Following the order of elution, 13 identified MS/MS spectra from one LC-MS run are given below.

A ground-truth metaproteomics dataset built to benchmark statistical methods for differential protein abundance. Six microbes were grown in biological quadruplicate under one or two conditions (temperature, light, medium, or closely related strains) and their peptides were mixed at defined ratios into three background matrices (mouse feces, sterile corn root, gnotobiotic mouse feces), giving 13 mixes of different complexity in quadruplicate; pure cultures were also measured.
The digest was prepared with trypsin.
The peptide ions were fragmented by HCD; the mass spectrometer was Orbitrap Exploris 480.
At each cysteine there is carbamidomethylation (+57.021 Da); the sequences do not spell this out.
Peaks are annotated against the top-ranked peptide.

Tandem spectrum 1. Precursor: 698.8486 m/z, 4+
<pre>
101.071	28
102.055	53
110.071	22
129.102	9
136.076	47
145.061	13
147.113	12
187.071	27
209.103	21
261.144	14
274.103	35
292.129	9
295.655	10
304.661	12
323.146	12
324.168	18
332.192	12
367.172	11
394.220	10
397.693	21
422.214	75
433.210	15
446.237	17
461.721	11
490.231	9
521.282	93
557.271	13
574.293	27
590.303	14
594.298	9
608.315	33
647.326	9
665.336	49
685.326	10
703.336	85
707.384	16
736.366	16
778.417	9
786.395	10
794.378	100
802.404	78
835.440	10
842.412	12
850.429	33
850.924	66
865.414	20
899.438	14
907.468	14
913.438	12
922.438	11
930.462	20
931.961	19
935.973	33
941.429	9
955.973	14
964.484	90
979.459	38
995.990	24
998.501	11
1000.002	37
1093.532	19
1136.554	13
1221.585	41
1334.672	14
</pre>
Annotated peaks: y1 = 147.11, y3 = 332.19, y4 = 446.24, y5 = 574.29, y6 = 703.34, y7 = 802.40, y8 = 930.46, y9 = 1093.53, y11 = 1221.59, y12 = 1334.67, y13++ = 736.37, y15++ = 850.92, y16++ = 907.47, y17++ = 935.97, y18++ = 964.48, y19++ = 1000.00, y22++ = 1136.55, b2 = 209.10, b3 = 323.15, b4 = 422.21, b5 = 521.28, b5++ = 261.14, b6 = 608.32, b6++ = 304.66, b7 = 665.34, b8 = 794.38, b8++ = 397.69, b9 = 865.41, b9++ = 433.21, b10 = 922.44, b10++ = 461.72, b11 = 979.46, b11++ = 490.23, b16++ = 786.40, b18++ = 850.43, b19++ = 931.96, b20++ = 995.99, y1-H2O = 129.10, y5-NH3 = 557.27, y6-H2O = 685.33, y8-NH3 = 913.44, y15-NH3++ = 842.41, y18-NH3++ = 955.97, b6-H2O = 590.30, b6-H2O++ = 295.66, b7-H2O = 647.33, b7-H2O++ = 324.17, a4 = 394.22, internal-SG = 145.06, internal-GE = 187.07, internal-SGE = 274.10, internal-YQ = 292.13, internal-TQH = 367.17, imm Q = 101.07, imm E = 102.06, imm H = 110.07, imm Y = 136.08
Best candidate: HANVVSGEAGGITQHIGAYQVEQNGQK
Confidence in the match: very strong
Precursor mass error: +0.5 ppm
Observed mass: 2791.365 Da

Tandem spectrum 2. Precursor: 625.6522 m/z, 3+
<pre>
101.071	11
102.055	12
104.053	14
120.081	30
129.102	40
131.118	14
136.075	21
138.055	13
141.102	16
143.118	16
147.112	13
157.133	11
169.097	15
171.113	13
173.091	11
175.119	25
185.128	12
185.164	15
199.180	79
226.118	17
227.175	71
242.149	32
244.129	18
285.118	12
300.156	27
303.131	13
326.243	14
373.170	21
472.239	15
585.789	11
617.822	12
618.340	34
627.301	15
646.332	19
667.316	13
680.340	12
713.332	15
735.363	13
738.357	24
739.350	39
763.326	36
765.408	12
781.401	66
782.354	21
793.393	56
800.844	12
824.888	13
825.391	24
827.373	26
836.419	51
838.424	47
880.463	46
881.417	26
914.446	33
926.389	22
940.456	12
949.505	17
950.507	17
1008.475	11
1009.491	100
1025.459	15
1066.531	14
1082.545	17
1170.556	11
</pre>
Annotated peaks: y1 = 147.11, y8 = 680.34, y10 = 914.45, y14 = 1170.56, y14++ = 585.79, y15++ = 667.32, y18++ = 824.89, b2 = 227.18, b3 = 326.24, y1-H2O = 129.10, a2 = 199.18, imm F = 120.08, imm Y = 136.08, y18++ isotope = 825.39
Best candidate: IIVDTYGGAAPHGGGAFSGK
Confidence in the match: strong
Precursor mass error: +1.3 ppm
Observed mass: 1873.935 Da

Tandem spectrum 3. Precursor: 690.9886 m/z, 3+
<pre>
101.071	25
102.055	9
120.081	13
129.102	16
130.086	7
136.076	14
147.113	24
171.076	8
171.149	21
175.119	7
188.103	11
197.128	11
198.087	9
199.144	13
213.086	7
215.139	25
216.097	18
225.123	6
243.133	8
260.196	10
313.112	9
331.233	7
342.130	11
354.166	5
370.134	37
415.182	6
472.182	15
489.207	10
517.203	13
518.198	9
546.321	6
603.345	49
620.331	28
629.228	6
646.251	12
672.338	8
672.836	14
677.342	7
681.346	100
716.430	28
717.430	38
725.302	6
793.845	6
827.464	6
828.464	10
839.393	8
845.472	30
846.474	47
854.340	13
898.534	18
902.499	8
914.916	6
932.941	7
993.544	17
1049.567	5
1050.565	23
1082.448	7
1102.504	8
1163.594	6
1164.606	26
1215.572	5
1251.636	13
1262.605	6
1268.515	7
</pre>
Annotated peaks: y1 = 175.12, y6 = 677.34, y13++ = 793.85, y15++ = 914.92, b2 = 243.13, b2-H2O = 225.12, b3-H2O = 354.17, a1 = 102.06, a2 = 215.14, imm Q = 101.07, imm F = 120.08
Best candidate: EIELEDKFENM(+15.99)GAQM(+15.99)VR
Confidence in the match: strong
Precursor mass error: +2.0 ppm
Observed mass: 2069.944 Da
Probable co-eluting peptide: QSNGFEIGSQALK (2+, m/z 689.85): y1 = 147.11, b2 = 216.10, y2 = 260.20, y3 = 331.23, y5 = 546.32, y6 = 603.35, y7 = 716.43, y8 = 845.47, y10 = 1049.57

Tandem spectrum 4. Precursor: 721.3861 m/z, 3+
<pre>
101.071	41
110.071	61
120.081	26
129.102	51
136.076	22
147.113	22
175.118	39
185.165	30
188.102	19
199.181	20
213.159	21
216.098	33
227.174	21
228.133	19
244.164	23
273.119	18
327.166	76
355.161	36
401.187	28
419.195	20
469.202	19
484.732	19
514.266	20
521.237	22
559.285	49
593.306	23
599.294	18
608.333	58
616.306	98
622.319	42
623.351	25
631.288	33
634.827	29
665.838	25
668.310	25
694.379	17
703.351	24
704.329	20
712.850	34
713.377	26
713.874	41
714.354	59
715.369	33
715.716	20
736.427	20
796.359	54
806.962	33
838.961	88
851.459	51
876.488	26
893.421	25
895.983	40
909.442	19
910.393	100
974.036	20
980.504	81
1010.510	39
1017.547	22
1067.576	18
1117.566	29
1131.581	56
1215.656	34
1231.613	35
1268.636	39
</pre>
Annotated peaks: y1 = 147.11, y6 = 622.32, y10 = 1017.55, y12 = 1131.58, y13 = 1268.64, y13++ = 634.83, y17++ = 838.96, y18++ = 895.98, y20++ = 974.04, b2 = 216.10, b3 = 273.12, y1-H2O = 129.10, y17-CH4SO++ = 806.96, b4-NH3 = 355.16, b5-NH3 = 469.20, b9-H2O = 876.49, b13-NH3++ = 593.31, a1 = 101.07, a2 = 188.10, p-NH3+++ = 715.72, internal-AM(+15.99)LS = 419.20, imm H = 110.07
Best candidate: QSGVNPIVVHGGGPQIGAM(+15.99)LSK
Confidence in the match: strong
Precursor mass error: +2.4 ppm
Observed mass: 2161.136 Da

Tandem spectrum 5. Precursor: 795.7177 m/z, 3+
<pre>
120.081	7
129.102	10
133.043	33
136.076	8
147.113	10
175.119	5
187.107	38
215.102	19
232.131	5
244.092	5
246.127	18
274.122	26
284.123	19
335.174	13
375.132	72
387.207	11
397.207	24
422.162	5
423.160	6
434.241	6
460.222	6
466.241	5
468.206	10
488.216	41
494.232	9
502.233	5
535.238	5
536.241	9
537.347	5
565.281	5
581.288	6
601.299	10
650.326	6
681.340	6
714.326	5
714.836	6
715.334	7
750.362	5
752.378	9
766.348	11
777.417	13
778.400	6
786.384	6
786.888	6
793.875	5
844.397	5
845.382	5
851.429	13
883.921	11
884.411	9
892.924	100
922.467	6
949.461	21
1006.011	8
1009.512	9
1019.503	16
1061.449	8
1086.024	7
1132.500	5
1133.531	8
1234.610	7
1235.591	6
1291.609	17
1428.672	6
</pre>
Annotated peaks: y1 = 147.11, y3 = 335.17, y4 = 434.24, y5 = 565.28, y10 = 1019.50, y11 = 1133.53, y12 = 1234.61, y13 = 1291.61, y14 = 1428.67, y14++ = 714.84, y15++ = 750.36, y16++ = 793.88, y17++ = 844.40, y18++ = 892.92, y19++ = 949.46, y20++ = 1006.01, y21++ = 1086.02, b2 = 215.10, b3 = 375.13, b4 = 488.22, b5 = 601.30, y1-H2O = 129.10, y18-H2O++ = 883.92, y18-NH3++ = 884.41, a2 = 187.11, a4 = 460.22, internal-CL-CO = 246.13, internal-CL = 274.12, internal-CLI = 387.21, internal-PTSAH = 494.23, imm C(cam) = 133.04, y14++ isotope = 715.33
Best candidate: DVCLIPTSAHGTNPASAQMVGMK
Confidence in the match: very strong
Precursor mass error: +1.1 ppm
Observed mass: 2384.131 Da

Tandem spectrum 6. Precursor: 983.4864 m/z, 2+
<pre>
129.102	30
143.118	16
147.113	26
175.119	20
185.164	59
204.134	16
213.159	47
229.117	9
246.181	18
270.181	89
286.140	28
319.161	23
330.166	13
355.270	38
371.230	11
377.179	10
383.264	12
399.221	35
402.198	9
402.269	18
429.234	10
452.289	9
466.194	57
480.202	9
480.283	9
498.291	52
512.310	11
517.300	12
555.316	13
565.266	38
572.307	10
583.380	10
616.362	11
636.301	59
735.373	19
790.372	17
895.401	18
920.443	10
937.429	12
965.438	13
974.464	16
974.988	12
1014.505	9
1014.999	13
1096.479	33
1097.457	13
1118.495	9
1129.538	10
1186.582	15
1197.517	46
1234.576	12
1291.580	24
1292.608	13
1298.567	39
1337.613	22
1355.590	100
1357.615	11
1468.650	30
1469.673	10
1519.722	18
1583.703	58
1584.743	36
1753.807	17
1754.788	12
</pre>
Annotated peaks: y1 = 147.11, y2 = 204.13, y3 = 319.16, y4 = 466.19, y5 = 565.27, y6 = 636.30, y7 = 735.37, y8 = 895.40, y10 = 1096.48, y11 = 1197.52, y12 = 1298.57, y13 = 1355.59, y15 = 1583.70, y17 = 1753.81, b2 = 213.16, b3 = 270.18, b4 = 383.26, b5 = 498.29, y1-H2O = 129.10, y4-CH4SO = 402.20, y6-CH4SO = 572.31, y12-CH4SO = 1234.58, b5-H2O = 480.28, a2 = 185.16, a4 = 355.27, internal-ID = 229.12, internal-GID = 286.14, internal-IGID = 399.22
Best candidate: VIGIDLGTTNSCVAVM(+15.99)DGK
Confidence in the match: very strong
Precursor mass error: +1.8 ppm
Observed mass: 1964.958 Da

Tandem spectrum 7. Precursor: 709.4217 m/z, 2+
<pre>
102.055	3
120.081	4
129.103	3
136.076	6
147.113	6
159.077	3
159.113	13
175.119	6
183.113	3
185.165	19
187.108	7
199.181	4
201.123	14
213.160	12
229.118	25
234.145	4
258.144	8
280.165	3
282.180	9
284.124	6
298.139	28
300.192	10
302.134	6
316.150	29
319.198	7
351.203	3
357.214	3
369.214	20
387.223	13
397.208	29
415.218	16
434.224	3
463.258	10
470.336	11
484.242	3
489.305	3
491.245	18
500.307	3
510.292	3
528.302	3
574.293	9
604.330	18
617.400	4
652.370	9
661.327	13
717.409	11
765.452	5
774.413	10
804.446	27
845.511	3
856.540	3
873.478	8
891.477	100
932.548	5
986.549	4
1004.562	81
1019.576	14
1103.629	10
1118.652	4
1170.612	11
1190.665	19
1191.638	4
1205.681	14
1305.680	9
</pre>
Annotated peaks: y1 = 147.11, y4 = 470.34, y5 = 617.40, y7 = 845.51, y8 = 932.55, y9 = 1019.58, y9++ = 510.29, y10 = 1118.65, y11 = 1205.68, b2 = 213.16, b3 = 300.19, y1-H2O = 129.10, b3-H2O = 282.18, a2 = 185.17, imm E = 102.06, imm F = 120.08
Best candidate: VLSVSSEVFPLIK
Confidence in the match: very strong
Precursor mass error: +4.2 ppm
Observed mass: 1416.829 Da
Probable co-eluting peptide: LDSVISSLLGDTAK (2+, m/z 709.89): b2 = 229.12, b3 = 316.15, y3 = 319.20, b4 = 415.22, y4 = 434.22, y5 = 491.25, b5 = 528.30, y6 = 604.33, y7 = 717.41, y8 = 804.45, y9 = 891.48, y10 = 1004.56, y11 = 1103.63, y12 = 1190.67

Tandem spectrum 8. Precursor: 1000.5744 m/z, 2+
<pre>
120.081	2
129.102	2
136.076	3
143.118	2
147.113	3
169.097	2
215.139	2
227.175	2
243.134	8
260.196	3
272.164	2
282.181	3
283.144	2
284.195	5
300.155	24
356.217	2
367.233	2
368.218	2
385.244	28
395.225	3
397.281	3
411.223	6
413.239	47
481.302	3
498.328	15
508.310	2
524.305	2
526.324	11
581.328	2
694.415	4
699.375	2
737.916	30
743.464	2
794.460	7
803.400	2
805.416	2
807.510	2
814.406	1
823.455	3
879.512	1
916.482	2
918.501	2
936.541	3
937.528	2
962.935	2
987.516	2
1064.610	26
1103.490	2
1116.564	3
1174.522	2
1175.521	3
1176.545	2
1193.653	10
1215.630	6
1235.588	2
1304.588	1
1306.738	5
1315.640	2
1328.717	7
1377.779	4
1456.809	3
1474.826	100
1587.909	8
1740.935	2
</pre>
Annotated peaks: y1 = 147.11, y2 = 260.20, y7 = 743.46, y10 = 1064.61, y11 = 1193.65, y12 = 1306.74, y13 = 1377.78, y14 = 1474.83, y14++ = 737.92, y15 = 1587.91, y15++ = 794.46, y17++ = 879.51, b2 = 243.13, b3 = 300.16, b4 = 413.24, b5 = 526.32, b7 = 694.42, b9 = 936.54, b13 = 1328.72, y1-H2O = 129.10, y14-H2O = 1456.81, b4-H2O = 395.23, b5-H2O = 508.31, a2 = 215.14, a3 = 272.16, a4 = 385.24, a5 = 498.33, internal-PA = 169.10, internal-II = 227.18, internal-IPA = 282.18, internal-GII = 284.20, internal-PALE = 411.22
Best candidate: LEGIIPALEPSHAIAEVIK
Confidence in the match: very strong
Precursor mass error: -0.6 ppm
Observed mass: 1999.134 Da

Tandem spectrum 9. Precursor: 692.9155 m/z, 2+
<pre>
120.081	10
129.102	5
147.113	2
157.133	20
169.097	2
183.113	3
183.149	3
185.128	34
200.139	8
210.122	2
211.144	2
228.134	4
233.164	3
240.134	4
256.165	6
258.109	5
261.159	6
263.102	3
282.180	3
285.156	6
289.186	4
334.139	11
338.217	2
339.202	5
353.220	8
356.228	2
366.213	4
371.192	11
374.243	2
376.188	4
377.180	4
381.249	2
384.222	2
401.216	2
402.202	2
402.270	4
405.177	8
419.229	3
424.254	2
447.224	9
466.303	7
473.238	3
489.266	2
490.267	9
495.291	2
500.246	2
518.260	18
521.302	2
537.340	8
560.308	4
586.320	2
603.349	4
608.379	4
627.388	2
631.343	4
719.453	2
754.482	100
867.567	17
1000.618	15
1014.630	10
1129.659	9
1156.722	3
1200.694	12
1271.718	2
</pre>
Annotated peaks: y1 = 147.11, y3 = 289.19, y4 = 402.27, y8 = 754.48, y9 = 867.57, y10 = 1014.63, y11 = 1129.66, y12 = 1200.69, b2 = 185.13, b3 = 256.17, b4 = 371.19, b5 = 518.26, b6 = 631.34, y1-H2O = 129.10, y2-H2O = 200.14, b5-H2O = 500.25, a2 = 157.13, a5 = 490.27, a6 = 603.35, internal-PA = 169.10, internal-IP-CO = 183.15, internal-IP = 211.14, internal-FI-CO = 233.16, internal-PAA = 240.13, internal-AAD = 258.11, internal-FI = 261.16, internal-DF = 263.10, internal-IPA = 282.18, internal-ADF = 334.14, internal-IPAA = 353.22, internal-DFI = 376.19, internal-AADF = 405.18, internal-ADFI = 447.22, internal-PAALI = 466.30, internal-DFIP = 473.24, internal-PAALIA = 537.34, imm F = 120.08
Best candidate: LAADFIPAALIAAK
Confidence in the match: very strong
Precursor mass error: +2.8 ppm
Observed mass: 1383.816 Da

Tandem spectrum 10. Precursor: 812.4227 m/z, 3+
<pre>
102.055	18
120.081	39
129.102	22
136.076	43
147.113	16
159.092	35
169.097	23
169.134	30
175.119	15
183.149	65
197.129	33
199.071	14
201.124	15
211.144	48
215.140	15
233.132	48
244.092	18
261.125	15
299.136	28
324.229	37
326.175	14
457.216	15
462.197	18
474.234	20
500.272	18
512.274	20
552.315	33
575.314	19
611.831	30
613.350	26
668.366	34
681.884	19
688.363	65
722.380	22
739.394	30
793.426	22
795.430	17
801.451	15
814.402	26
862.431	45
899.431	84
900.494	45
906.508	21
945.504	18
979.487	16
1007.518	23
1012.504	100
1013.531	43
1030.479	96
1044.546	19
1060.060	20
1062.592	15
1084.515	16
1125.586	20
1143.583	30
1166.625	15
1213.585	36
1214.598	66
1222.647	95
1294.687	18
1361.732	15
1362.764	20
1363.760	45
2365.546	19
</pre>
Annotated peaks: y1 = 147.11, y4 = 512.27, y6 = 668.37, y7 = 739.39, y8 = 899.43, y9 = 1012.50, y10 = 1125.59, y11 = 1222.65, y11++ = 611.83, b2 = 211.14, b5 = 552.32, y1-H2O = 129.10, y6-NH3++ = 326.18, y7-NH3 = 722.38, b7-H2O = 795.43, a2 = 183.15, internal-PIL = 324.23, imm E = 102.06, imm F = 120.08, imm Y = 136.08
Best candidate: LPQNVNFSEIAPILCAGVTTYK
Confidence in the match: strong
Precursor mass error: -4.3 ppm
Taxon: Rhizobium johnstonii
Observed mass: 2434.246 Da

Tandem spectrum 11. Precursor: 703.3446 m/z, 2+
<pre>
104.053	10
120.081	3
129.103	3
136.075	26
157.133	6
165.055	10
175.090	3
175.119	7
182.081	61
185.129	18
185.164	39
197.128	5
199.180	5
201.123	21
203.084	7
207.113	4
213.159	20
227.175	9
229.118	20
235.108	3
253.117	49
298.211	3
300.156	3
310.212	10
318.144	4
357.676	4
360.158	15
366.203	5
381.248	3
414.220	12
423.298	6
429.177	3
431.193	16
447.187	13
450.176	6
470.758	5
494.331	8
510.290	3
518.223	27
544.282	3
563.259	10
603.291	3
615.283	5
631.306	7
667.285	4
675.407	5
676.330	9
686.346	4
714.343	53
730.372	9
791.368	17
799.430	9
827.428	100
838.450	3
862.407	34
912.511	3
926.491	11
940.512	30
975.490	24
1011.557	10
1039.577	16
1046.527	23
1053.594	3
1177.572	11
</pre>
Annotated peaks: y1 = 175.12, y3 = 450.18, y4 = 563.26, y6 = 791.37, y7 = 862.41, y8 = 975.49, y9 = 1046.53, y10 = 1177.57, b2 = 229.12, b3 = 360.16, b4 = 431.19, b5 = 544.28, a2 = 201.12, internal-LAD = 300.16, imm M = 104.05
Best candidate: DIMALADILCDR
Confidence in the match: very strong
Precursor mass error: +0.4 ppm
Observed mass: 1404.675 Da

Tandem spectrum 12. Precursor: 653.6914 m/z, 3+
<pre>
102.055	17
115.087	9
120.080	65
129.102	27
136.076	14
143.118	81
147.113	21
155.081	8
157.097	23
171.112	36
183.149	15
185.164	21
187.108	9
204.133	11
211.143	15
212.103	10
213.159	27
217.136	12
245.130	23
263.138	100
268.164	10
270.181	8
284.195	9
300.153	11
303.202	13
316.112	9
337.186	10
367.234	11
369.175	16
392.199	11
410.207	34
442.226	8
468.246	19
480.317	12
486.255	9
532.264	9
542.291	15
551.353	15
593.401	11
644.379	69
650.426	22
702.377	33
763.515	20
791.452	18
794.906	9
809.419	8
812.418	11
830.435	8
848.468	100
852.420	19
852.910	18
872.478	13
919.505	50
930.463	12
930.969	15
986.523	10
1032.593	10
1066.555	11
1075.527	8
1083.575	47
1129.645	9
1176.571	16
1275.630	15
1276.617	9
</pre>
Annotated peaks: y1 = 147.11, y3 = 303.20, y6 = 644.38, y7 = 791.45, y8 = 848.47, y9 = 919.51, y10 = 1032.59, y11 = 1129.65, b2 = 171.11, b3 = 300.15, b5 = 486.26, y1-H2O = 129.10, b4-H2O = 369.18, b5-H2O = 468.25, b9-H2O = 812.42, a2 = 143.12, internal-GP = 155.08, internal-GV = 157.10, internal-PL-CO = 183.15, internal-SV = 187.11, internal-PL = 211.14, internal-FP = 245.13, internal-GPL = 268.16, internal-LGV = 270.18, imm E = 102.06, imm F = 120.08
Best candidate: GIESVLSSGPLAGFPMLGVK
Confidence in the match: very strong
Precursor mass error: -1.2 ppm
Observed mass: 1958.052 Da
Probable co-eluting peptide: VLAPLGVLLPNGLGLNVDGK (3+, m/z 653.72): y2 = 204.13, b2 = 213.16, b3 = 284.20, b6 = 551.35, b7 = 650.43, y7 = 702.38, y9 = 872.48, y10 = 986.52, y11 = 1083.58

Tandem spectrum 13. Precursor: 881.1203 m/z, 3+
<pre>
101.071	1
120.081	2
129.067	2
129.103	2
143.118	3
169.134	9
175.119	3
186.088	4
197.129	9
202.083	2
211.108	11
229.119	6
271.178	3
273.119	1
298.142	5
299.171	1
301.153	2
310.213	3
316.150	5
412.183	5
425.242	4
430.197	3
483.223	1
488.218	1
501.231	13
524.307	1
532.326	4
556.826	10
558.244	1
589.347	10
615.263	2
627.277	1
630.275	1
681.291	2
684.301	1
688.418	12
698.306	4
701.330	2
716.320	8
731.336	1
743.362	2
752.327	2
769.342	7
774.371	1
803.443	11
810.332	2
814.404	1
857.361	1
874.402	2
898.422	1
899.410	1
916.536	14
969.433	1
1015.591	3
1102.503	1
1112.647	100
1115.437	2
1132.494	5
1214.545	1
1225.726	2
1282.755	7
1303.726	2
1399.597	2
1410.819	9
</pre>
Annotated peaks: y1 = 175.12, y4 = 532.33, y5 = 589.35, y6 = 688.42, y7 = 803.44, y8 = 916.54, y9 = 1015.59, y10 = 1112.65, y10++ = 556.83, y11 = 1225.73, y12 = 1282.76, y14 = 1410.82, b2 = 229.12, b3 = 316.15, b4 = 430.20, b5 = 501.23, b6 = 615.26, b7 = 716.32, b9 = 874.40, b12 = 1132.49, y2-NH3 = 271.18, b2-H2O = 211.11, b3-H2O = 298.14, b4-H2O = 412.18, b5-H2O = 483.22, b7-H2O = 698.31, b8-H2O = 769.34, b9-NH3 = 857.36, b13-NH3 = 1214.55, b16-NH3 = 1399.60, internal-GA-CO = 101.07, internal-GA = 129.07, internal-PV-CO = 169.13, internal-NA = 186.09, internal-PV = 197.13, internal-SN = 202.08, internal-SNA = 273.12, internal-GAGI = 299.17, internal-VSN = 301.15, internal-IPV = 310.21, internal-PVID = 425.24, internal-PVIDV = 524.31, imm F = 120.08
Best candidate: (+42.01)-SVSNANTASSNGVGAGIPVIDVGPFIR
Confidence in the match: very strong
Precursor mass error: -4.4 ppm
Observed mass: 2640.339 Da